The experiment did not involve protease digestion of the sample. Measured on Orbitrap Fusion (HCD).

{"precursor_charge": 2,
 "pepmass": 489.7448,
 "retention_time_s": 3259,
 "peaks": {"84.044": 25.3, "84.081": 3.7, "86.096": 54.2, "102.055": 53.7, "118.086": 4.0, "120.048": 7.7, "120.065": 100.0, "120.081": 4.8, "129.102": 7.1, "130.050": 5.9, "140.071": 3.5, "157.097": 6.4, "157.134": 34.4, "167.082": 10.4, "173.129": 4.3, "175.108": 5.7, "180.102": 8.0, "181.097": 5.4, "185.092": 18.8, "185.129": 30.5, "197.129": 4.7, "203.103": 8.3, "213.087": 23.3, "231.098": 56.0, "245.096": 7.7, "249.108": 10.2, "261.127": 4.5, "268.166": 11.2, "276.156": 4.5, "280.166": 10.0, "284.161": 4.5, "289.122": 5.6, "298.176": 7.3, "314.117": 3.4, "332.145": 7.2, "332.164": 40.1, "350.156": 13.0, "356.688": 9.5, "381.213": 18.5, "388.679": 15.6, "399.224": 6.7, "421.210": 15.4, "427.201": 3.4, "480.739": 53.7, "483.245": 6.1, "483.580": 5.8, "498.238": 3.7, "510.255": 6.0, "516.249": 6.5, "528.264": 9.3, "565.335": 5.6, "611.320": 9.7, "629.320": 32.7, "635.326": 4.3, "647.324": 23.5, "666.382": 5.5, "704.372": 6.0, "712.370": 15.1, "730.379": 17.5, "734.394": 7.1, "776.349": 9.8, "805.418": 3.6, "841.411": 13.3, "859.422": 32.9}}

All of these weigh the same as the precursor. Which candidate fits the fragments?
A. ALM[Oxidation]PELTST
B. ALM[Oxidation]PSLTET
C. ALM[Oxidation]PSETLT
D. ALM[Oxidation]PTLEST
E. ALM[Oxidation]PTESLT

The peptide is ALM[Oxidation]PSLTET (B). Looking at matched b and y ions, we get 5 for A, 9 for B, 6 for C, 5 for D and 5 for E.

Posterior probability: 0.99
Identified fragments: {"y1": 120.07, "y2-H2O": 231.10, "imm(L/I)": 86.10, "y1-H2O": 102.06, "p-H2O²⁺": 480.74, "b3": 332.16, "a2": 157.13, "b8": 859.42, "b2": 185.13, "imm(E-H2O)": 84.04, "y6": 647.32, "PS internal": 185.09, "b7": 730.38, "b7-H2O": 712.37, "b8-H2O": 841.41, "y3": 350.16, "b3-CH4SO": 268.17, "PS-H2O internal": 167.08, "y2": 249.11, "PSL-H2O internal": 280.17, "y7-H2O": 776.35, "b6-H2O": 611.32, "PSLTE internal": 528.26, "M[Oxidation]P internal": 245.10, "PSL internal": 298.18, "y3-H2O": 332.15, "PSLT internal": 399.22, "b5": 516.25, "PS-CO internal": 157.10, "b6-CH4SO": 565.34, "b7-CH4SO": 666.38, "LM[Oxidation] internal": 261.13, "b5-H2O": 498.24}